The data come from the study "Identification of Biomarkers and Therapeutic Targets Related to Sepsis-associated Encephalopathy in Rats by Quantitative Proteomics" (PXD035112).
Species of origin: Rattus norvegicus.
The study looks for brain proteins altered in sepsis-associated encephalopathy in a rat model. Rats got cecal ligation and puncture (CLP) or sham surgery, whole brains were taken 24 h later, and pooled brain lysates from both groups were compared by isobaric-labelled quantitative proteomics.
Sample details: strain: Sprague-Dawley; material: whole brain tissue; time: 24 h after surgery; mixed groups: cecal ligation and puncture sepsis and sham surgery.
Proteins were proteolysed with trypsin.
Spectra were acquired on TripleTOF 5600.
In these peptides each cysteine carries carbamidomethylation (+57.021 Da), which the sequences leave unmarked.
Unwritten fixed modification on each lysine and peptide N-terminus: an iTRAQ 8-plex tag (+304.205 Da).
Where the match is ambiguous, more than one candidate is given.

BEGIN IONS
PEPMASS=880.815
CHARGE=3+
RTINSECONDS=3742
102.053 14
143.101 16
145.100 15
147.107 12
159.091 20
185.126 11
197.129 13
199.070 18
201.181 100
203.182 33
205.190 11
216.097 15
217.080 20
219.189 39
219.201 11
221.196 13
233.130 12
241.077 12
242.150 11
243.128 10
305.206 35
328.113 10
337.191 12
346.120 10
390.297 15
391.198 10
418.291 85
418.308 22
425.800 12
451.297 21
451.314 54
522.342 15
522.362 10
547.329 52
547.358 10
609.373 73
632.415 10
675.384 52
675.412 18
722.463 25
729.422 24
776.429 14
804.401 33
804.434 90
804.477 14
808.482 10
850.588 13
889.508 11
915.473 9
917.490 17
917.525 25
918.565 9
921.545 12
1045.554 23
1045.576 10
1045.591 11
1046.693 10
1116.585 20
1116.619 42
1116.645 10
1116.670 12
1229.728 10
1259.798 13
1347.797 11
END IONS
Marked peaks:
451.31 → y1 +K
522.36 → y2 +A
609.37 → y3 +S
722.46 → y4 +I
418.29 → b1 +L
547.33 → b2 +E
675.38 → b3 +Q
804.43 → b4 +E
917.53 → b5 +I
1045.58 → b6 +Q
1116.62 → b7 +A
1229.73 → b8 +L
390.30 → a1
328.11 → internal ESE-H2O
346.12 → internal ESE
102.05 → imm. E
Possible identities: {"LEQEIQALESEESQISAK": 0.99}
Chemical formula: C99[13C]14H190N28[15N]2O41; Calculated monoisotopic mass: 2639.4115 Da; Share of listed intensity explained: 41%; Neutral mass: 2639.423 Da; Order not shown by the fragments: E9-Q14